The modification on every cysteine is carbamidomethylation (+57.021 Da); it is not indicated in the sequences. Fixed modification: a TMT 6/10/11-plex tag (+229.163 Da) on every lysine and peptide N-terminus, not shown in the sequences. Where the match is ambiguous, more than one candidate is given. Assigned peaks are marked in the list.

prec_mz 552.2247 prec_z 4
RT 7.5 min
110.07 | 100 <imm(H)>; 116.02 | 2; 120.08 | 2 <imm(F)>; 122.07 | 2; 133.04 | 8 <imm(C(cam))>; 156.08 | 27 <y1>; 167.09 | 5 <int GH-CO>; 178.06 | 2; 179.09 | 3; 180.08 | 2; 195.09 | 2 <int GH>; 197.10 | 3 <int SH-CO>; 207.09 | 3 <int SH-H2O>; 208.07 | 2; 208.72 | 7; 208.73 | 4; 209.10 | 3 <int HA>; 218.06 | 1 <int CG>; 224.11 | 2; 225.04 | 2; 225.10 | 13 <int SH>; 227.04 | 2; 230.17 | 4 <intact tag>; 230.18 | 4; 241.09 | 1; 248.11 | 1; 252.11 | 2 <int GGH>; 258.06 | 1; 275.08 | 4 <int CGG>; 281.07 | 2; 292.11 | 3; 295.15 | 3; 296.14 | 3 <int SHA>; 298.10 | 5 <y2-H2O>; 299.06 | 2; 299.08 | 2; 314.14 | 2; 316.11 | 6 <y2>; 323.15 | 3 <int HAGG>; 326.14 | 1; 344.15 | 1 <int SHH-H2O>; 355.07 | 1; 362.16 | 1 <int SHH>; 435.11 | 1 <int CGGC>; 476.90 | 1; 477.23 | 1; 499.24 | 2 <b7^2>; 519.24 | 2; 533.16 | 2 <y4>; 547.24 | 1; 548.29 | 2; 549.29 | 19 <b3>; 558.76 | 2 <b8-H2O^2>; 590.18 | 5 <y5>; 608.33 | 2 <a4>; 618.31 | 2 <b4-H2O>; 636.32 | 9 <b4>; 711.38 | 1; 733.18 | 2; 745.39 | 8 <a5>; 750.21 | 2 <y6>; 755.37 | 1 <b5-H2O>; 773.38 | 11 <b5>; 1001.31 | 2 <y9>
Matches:
1. FGDSHHSHAGGHCGGCCH (0.99)
Error: +2.6 ppm; Intensity explained: 81%; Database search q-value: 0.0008; Taxon: Homo sapiens; Measured neutral mass: 2204.870 Da

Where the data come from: organism=Homo sapiens. Recorded for this sample: run type: fraction series; material: cells; fraction: 7. Digestion of the proteins employed trypsin. The instrument in this experiment was Q Exactive HF; ions were fragmented by HCD.